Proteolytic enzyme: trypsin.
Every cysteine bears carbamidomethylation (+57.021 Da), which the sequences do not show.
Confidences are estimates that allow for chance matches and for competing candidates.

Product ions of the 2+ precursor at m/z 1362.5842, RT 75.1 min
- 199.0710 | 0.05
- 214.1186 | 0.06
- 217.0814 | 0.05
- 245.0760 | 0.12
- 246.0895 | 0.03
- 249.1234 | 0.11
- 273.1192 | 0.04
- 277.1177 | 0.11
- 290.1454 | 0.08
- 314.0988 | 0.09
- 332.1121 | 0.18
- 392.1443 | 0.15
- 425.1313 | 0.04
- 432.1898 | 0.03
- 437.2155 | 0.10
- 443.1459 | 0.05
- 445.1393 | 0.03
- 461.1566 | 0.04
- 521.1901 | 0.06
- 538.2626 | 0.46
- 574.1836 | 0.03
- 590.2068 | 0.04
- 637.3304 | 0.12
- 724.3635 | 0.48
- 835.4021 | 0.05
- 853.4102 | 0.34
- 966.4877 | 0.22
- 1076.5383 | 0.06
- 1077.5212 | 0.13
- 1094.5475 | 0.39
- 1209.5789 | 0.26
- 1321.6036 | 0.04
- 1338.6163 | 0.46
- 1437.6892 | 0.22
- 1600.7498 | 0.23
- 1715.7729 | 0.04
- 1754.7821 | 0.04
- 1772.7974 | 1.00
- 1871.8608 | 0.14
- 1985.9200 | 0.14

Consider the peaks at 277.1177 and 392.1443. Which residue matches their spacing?
The distance between the peaks is 115.0266, which fits the residue mass of aspartate (D), 115.0269.

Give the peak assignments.
290.15: y2
437.22: y3
538.26: y4
637.33: y5
724.36: y6
853.41: y7
966.49: y8
1094.55: y9
1209.58: y10
1338.62: y11
1437.69: y12
1600.75: y13
1715.77: y14
1772.80: y15
1871.86: y16
1985.92: y17
277.12: b2
392.14: b3
521.19: b4
273.12: y2-NH3
835.40: y7-H2O
1076.54: y9-H2O
1077.52: y9-NH3
1321.60: y11-NH3
1754.78: y15-H2O
590.21: b5-H2O
249.12: a2
199.07: internal ES-H2O
214.12: internal NV
217.08: internal ES
245.08: internal ED
246.09: internal MN
432.19: internal SMNV

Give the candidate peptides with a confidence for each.
FEDESMNVGDYVEDQIESVTFDR
Certainty: secure, 99%

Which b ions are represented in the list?
b2, b3 and b4.

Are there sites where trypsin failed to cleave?
Zero.